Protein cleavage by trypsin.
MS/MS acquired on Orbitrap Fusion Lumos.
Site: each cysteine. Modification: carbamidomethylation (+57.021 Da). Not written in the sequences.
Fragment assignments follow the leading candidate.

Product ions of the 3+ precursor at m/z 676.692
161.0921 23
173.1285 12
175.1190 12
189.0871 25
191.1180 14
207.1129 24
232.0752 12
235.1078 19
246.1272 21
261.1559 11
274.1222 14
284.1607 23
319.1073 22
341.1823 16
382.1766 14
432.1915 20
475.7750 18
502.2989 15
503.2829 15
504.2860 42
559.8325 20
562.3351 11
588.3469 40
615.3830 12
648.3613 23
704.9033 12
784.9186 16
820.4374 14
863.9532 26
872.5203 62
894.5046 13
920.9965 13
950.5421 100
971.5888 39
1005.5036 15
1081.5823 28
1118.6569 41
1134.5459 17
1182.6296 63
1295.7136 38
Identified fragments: 261.1559 = y(2) +NK, 502.2989 = y(4) +IQ, 615.3830 = y(5) +L, 950.5421 = y(8) +PTH, 475.7750 = y(8)^2, 1081.5823 = y(9) +M, 1182.6296 = y(10) +T, 1295.7136 = y(11) +I, 648.3613 = y(11)^2, 704.9033 = y(12)^2 +I, 784.9186 = y(13)^2 +C, 863.9532 = y(15)^2 +SA, 189.0871 = b(2) +TS, 820.4374 = b(15)^2, 284.1607 = b(3)-H2O, 161.0921 = a(2), 232.0752 = AC internal, 246.1272 = CI-CO internal, 274.1222 = CI internal, 319.1073 = SAC internal, 432.1915 = LSAC internal, 562.3351 = PTHLI internal
Sequence: TSLSACIITMPTHLIQNK
Match confidence: 0.99
Alternatives: n/a
Modified residues: only the fixed ones
Calculated mass: 2027.0544 Da
Backbone bonds with an ion: 12 of 17
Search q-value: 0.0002